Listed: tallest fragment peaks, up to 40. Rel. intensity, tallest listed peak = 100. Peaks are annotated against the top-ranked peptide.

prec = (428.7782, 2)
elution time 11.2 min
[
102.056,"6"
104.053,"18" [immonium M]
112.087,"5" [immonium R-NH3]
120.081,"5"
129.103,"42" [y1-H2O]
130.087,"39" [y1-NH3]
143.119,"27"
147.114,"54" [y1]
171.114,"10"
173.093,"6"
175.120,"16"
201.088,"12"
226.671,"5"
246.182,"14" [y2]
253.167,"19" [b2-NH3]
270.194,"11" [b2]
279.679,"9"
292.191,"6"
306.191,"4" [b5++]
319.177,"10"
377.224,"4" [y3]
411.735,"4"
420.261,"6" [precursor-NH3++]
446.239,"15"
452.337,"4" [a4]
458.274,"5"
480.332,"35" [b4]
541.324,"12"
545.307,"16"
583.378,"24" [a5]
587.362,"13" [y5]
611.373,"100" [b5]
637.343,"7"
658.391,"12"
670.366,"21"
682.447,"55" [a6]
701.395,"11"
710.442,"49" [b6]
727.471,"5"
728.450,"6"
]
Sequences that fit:
- IRPLMVK | very likely, 90%
Modified residues: none; Elemental formula: C39H73N11O8S; Theoretical neutral mass: 855.5364 Da; Explained intensity: 69%; Cleavages seen: 4 of 6; Order not fixed by the main ion series: I1-R2, P3-L4

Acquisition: The sample derives from Acididesulfobacillus acetoxydans. For digestion, trypsin was used. Recorded with HCD fragmentation (instrument: Orbitrap Exploris 480).